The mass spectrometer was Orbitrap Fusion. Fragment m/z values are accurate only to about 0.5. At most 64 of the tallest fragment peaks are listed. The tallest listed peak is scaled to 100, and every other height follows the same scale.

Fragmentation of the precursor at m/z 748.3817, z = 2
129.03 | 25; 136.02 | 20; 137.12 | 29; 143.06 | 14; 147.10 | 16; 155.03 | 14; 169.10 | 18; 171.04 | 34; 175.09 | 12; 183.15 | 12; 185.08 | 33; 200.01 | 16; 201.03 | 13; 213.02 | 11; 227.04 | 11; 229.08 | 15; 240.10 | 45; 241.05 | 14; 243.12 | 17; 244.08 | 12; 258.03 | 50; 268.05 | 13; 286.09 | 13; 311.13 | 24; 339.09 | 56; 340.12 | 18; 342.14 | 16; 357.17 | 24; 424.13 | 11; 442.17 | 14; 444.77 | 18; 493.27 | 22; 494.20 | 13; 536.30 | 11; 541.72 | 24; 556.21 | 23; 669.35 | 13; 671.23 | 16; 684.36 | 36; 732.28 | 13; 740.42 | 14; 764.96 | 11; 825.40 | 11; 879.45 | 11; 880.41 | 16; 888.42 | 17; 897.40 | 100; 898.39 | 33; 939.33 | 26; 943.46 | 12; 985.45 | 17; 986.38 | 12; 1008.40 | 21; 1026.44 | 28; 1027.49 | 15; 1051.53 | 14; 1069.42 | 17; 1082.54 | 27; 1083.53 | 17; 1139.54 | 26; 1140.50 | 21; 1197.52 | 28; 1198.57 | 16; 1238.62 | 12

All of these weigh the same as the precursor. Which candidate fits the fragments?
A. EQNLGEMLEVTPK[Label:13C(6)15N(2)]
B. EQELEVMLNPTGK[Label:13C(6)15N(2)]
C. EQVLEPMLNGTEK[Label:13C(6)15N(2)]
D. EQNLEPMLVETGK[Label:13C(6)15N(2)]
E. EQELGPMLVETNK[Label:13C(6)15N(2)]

Option C, EQVLEPMLNGTEK[Label:13C(6)15N(2)].

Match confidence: 0.99
Identified fragments: 137.12 is y1-H2O | 155.03 is y1 | 240.10 is b2-H2O | 258.03 is b2 | 339.09 is b3-H2O | 357.17 is b3 | 424.13 is y4-H2O | 442.17 is y4 | 556.21 is y5 | 669.35 is y6 | 684.36 is y12²⁺ | 880.41 is y8-NH3 | 897.40 is y8 | 898.39 is y8 M+1 | 1008.40 is y9-H2O | 1026.44 is y9 | 1027.49 is y9 M+1 | 1139.54 is y10 | 1140.50 is y10 M+1 | 1238.62 is y11